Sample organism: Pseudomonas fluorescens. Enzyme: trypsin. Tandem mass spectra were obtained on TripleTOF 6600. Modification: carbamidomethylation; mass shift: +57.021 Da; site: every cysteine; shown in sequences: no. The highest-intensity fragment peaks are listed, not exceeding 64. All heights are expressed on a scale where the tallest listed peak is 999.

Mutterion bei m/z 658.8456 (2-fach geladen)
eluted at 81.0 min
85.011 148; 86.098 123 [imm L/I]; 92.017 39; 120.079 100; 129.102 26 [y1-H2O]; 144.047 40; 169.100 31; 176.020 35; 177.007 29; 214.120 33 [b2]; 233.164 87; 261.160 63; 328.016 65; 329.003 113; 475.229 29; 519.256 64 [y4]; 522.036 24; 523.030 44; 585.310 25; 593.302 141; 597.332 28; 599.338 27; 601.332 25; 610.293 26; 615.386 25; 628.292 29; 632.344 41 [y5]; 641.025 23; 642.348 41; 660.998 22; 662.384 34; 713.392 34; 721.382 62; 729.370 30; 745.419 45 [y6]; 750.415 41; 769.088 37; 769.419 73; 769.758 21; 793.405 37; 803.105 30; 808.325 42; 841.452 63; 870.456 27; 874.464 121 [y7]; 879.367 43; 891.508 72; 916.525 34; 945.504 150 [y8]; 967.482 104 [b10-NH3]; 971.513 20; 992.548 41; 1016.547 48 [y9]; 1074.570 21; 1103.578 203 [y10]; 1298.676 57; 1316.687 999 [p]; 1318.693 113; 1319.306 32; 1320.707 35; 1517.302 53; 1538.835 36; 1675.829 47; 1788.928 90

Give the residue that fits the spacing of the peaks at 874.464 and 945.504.
The distance between the peaks is 71.040, which fits the residue mass of alanine (A), 71.037.

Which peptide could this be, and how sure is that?
#1 VNSAAELIDAWK [0.99]

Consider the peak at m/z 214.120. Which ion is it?
The annotation at m/z 214.120 is b2, which stands for the first 2 residues (VN), charge 1+.

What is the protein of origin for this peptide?
D-alanine--D-alanine ligase (ddlB, A0A379IIM8), residues 165 to 176 (other genes whose proteins hold it: 3).

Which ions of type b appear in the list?
b2.

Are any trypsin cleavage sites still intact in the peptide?
Zero.